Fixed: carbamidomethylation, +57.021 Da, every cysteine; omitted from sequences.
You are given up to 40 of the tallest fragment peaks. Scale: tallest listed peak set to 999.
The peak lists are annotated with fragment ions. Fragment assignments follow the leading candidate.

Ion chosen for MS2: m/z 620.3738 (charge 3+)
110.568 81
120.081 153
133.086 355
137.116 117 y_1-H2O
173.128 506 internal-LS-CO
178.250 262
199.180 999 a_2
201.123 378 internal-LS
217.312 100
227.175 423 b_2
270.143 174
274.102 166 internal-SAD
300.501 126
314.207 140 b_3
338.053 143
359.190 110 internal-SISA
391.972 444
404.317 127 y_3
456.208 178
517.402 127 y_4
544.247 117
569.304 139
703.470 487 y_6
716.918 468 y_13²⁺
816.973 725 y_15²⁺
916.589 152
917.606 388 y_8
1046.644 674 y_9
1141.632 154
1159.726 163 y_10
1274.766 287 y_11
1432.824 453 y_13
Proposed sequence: ILSISADIETIGEILK[Label:13C(6)15N(2)]K[Label:13C(6)15N(2)] (99%)
Explained intensity: 72%
Cleavages seen: 10 of 16
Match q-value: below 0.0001
From protein: Heterogeneous nuclear ribonucleoprotein K (HNRNPK, P61978)

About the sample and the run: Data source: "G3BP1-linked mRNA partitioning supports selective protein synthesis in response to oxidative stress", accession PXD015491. Sample organism: Homo sapiens. Sample details: strain: PC-3; material: cells; extract: streptavidin pull-down of APEX-biotinylated proteins; silac mix: light empty-vector APEX control and heavy APEX-G3BP1. The peptides result from digestion with trypsin. Run on Orbitrap Fusion Lumos, fragmented with HCD.